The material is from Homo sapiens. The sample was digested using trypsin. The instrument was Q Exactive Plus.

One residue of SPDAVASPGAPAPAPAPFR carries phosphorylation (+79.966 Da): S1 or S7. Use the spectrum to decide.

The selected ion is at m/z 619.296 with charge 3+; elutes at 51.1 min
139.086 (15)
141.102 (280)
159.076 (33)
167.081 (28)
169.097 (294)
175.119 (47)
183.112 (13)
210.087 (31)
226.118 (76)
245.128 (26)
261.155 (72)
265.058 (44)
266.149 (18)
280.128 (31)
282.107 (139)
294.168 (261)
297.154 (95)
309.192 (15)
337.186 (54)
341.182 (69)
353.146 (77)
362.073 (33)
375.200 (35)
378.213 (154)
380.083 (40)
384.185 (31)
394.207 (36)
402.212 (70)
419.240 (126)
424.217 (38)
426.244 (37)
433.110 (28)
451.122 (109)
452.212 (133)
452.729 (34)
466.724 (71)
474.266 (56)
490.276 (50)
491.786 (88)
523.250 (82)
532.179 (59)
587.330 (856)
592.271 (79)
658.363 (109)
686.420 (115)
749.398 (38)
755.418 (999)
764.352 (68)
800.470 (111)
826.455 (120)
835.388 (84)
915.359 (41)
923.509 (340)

The peptide is S[Phospho]PDAVASPGAPAPAPAPFR, with the modification on S1. Looking at b2 at 265.058, b3 at 380.083 and b4 at 451.122, the match is with S1, not with S7.

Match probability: 0.99
Fragment matches: 175.119 [y1] | 419.240 [y3] | 490.276 [y4] | 587.330 [y5] | 294.168 [y5++] | 658.363 [y6] | 755.418 [y7] | 378.213 [y7++] | 826.455 [y8] | 923.509 [y9] | 265.058 [b2] | 380.083 [b3] | 451.122 [b4] | 402.212 [y3-NH3] | 167.081 [b2-H3PO4] | 282.107 [b3-H3PO4] | 362.073 [b3-H2O] | 353.146 [b4-H3PO4] | 433.110 [b4-H2O] | 452.212 [b5-H3PO4] | 532.179 [b5-H2O] | 523.250 [b6-H3PO4] | 764.352 [b9-H3PO4] | 835.388 [b10-H3PO4] | 915.359 [b10-H2O] | 141.102 [internal AP-CO] | 159.076 [internal AS] | 169.097 [internal AP] | 226.118 [internal PGA] | 245.128 [internal PF] | 266.149 [internal PAP] | 297.154 [internal GAPA] | 337.186 [internal APAP] | 394.207 [internal PGAPA]